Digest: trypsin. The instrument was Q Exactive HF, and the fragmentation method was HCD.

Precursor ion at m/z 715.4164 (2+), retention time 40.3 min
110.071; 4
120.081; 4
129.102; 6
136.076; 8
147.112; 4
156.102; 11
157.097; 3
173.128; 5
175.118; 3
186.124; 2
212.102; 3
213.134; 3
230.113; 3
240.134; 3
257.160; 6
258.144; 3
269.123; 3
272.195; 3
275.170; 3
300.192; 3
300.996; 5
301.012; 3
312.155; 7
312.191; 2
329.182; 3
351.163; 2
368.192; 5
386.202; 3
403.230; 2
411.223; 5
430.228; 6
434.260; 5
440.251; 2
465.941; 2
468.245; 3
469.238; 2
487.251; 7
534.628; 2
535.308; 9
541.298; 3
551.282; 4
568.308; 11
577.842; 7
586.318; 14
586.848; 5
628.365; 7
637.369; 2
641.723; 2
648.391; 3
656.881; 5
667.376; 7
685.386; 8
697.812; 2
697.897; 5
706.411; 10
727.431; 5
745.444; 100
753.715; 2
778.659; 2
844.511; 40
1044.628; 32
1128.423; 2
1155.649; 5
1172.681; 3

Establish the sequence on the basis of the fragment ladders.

The neutral mass of the precursor (m/z 715.4164, 2+) is 1428.818 Da.

y ladder, starting at 19.018 for water plus a proton, read from the C-terminus:
y1 147.112: +128.094 = K
y 434.260: +287.148 = tentatively M + R, order unknown
y 535.308: +101.048 = T
y 648.391: +113.083 = L/I
y 745.444: +97.053 = P
y 844.511: +99.067 = V
y 1044.628: +200.117 = tentatively L/I + S, or T + V, order unknown
y 1172.681: +128.053 = Q
Mass difference, last y ion to MH+: 257.14 = tentatively E + K, or R + T, order unknown

b ions, from the N-terminus, starting at a proton (1.007):
b 157.097: +156.090 = tentatively R, or G + V, order unknown
b 258.144: +101.047 = T
b 386.202: +128.058 = Q
b 586.318: +200.116 = tentatively L/I + S, or T + V, order unknown
b 685.386: +99.068 = V

Partial sequence: [gap 156.090]TQ[gap 200.116]VPLT[gap 287.148]K. L stands for leucine or isoleucine, which have the same mass.

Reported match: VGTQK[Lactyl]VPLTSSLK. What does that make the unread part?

Gap 156.090 -> VG (156.090)
Gap 200.116 -> K[Lactyl] (200.116)
Gap 287.148 -> SSL (287.148)
The peptide's calculated mass is 1428.819 Da.

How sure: very likely, 90%
Peaks accounted for:
- 129.102: a2
- 147.112: y1
- 157.097: b2
- 212.102: internal-TQ-H2O
- 230.113: internal-TQ
- 240.134: b3-H2O
- 258.144: b3
- 272.195: internal-K[Lactyl]V-CO
- 300.192: internal-K[Lactyl]V
- 312.191: internal-PLT
- 329.182: internal-QK[Lactyl]
- 368.192: b4-H2O
- 386.202: b4
- 430.228: internal-TQK[Lactyl]
- 434.260: y4
- 487.251: internal-GTQK[Lactyl]
- 535.308: y5
- 568.308: b5-H2O
- 577.842: y10-H2O++
- 586.318: b5
- 586.848: y10++
- 628.365: y11-H2O++
- 637.369: y11++
- 648.391: y6
- 656.881: y12-H2O++
- 667.376: b6-H2O
- 685.386: b6
- 706.411: p-H2O++
- 727.431: y7-H2O
- 745.444: y7
- 844.511: y8
- 1044.628: y9
- 1155.649: y10-NH3
- 1172.681: y10